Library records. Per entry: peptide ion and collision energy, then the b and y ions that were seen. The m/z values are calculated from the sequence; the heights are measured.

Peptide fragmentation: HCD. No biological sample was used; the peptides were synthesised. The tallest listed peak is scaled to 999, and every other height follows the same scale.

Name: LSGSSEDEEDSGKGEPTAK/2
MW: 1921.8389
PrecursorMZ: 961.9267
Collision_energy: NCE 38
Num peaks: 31
147.113 140 y1
201.123 180 b2
218.150 250 y2
258.145 40 b3
319.198 120 y3
345.177 40 b4
416.250 999 y4
559.770 20 y11²⁺
561.251 10 b6
602.314 400 y6
624.291 40 y12²⁺
676.278 40 b7
681.805 40 y13²⁺
730.409 90 y7
746.326 30 y14²⁺
787.431 160 y8
789.842 50 y15²⁺
805.321 20 b8
833.358 40 y16²⁺
861.869 60 y17²⁺
874.463 320 y9
905.385 60 y18²⁺
989.490 240 y10
1049.391 20 b10
1118.532 170 y11
1247.575 120 y12
1362.602 150 y13
1378.560 10 b14
1491.645 50 y14
1507.603 30 b15
1578.677 30 y15

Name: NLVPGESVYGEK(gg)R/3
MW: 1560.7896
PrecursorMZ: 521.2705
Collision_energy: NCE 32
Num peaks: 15
175.119 290 y1
228.134 519 b2
327.203 390 b3
383.696 130 y5²⁺
417.257 170 y2
546.299 110 y3
603.321 759 y4
618.304 949 y10²⁺
667.839 200 y11²⁺
697.352 60 b7
766.384 999 y5
865.453 210 y6
952.485 330 y7
1081.527 140 y8
1138.549 270 y9

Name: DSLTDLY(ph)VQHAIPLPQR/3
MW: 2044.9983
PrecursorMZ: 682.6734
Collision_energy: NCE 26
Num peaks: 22
175.119 20 y1
203.066 90 b2
305.687 30 y5²⁺
316.150 60 b3
400.230 70 y3
417.198 90 b4
466.277 30 y8²⁺
532.225 30 b5
579.841 50 y10²⁺
610.367 529 y5
626.766 30 b10²⁺
645.309 30 b6
662.284 60 b11²⁺
701.356 310 y11²⁺
723.451 60 y6
757.898 280 y12²⁺
794.488 50 y7
815.411 709 y13²⁺
865.935 999 y14²⁺
922.477 130 y15²⁺
931.547 40 y8
1059.606 30 y9